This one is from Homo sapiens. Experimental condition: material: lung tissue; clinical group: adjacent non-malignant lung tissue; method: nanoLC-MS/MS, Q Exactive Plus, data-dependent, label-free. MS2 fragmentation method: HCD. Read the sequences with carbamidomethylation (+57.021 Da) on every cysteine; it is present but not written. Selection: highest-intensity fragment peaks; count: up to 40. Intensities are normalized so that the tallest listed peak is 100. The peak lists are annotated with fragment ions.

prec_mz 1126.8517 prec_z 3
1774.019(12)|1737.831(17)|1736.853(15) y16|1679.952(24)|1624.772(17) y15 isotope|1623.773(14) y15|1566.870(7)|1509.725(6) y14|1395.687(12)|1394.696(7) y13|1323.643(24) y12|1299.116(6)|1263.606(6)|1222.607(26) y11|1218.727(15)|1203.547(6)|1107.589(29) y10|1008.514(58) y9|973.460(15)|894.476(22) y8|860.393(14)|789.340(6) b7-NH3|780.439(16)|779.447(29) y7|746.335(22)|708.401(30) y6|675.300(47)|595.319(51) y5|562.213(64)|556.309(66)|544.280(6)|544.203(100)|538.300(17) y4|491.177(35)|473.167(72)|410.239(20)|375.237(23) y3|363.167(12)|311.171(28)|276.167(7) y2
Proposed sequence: [+43.0058]-QN[+0.9840]YTALASAVDAMDFINDATDVNDALGYVTR [0.85]; else [+43.0058]-QNYTALASAVDAMDFINDATDVNDALGYVTR with an M+1 precursor [0.05]; else [+43.0058]-QNYTALASAVDAMDFIN[+0.9840]DATDVNDALGYVTR [0.05]
Molecular formula: C144H220N38O54S | Bond coverage: 15 of 30 | Organism: Homo sapiens | Order not fixed by the main ion series: Q1-F15, T30-R31